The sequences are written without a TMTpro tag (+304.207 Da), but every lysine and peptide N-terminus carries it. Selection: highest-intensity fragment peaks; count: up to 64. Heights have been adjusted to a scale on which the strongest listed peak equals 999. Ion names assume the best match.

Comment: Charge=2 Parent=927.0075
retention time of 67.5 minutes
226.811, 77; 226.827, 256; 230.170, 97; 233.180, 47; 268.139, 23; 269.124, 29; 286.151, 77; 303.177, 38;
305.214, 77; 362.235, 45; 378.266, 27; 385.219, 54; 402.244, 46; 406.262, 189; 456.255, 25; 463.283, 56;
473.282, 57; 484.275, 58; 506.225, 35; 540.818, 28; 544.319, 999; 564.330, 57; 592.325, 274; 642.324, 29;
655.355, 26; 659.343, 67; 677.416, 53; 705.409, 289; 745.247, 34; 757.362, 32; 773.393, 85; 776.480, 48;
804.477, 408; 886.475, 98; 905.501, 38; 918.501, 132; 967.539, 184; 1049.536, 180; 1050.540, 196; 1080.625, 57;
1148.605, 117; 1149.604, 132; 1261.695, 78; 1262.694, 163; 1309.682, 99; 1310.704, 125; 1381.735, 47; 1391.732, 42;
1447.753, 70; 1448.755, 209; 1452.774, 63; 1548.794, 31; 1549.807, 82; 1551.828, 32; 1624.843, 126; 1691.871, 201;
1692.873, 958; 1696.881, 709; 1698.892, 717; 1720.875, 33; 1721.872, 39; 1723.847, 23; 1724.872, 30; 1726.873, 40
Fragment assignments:
mz,ion
544.32,y5
804.48,b5
705.41,b4
592.33,b3
1050.54,y9 iso1
406.26,b1
967.54,b6
1049.54,y9
1149.60,y10 iso1
918.50,prec-NH3++
1148.61,y10
1309.68,b9
886.48,y8
773.39,y7
1261.70,y11
286.15,y2-NH3
305.21,whole tag
1447.75,y13
659.34,y6
1080.63,b7
564.33,a3
473.28,y4
463.28,b2
385.22,y3-NH3
677.42,a4
776.48,a5
402.24,y3
303.18,y2
506.23,int(YLND)
642.32,y6-NH3
378.27,a1
456.26,y4-NH3
Best hit: TGELVYLNDAAVQR (0.99)
Calculated monoisotopic mass: 1852.0015 Da | Mass error: -0.6 ppm | Bond coverage: 12 of 13 | Protein match: Putative pseudouridylate synthase (Bd3264, Q6MIA3) | Residues: 204-217 | Organism: Bdellovibrio bacteriovorus | Stretches of unproven order: Q13-R14

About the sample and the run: Biological source: Bdellovibrio bacteriovorus HD100. Recorded for this sample: strain: HD100 and K-12 MG1655; material: cell pellet; genotype: wild type; medium: Ca/HEPES buffer. Proteins were proteolysed with trypsin. Instrument | Orbitrap Fusion Lumos.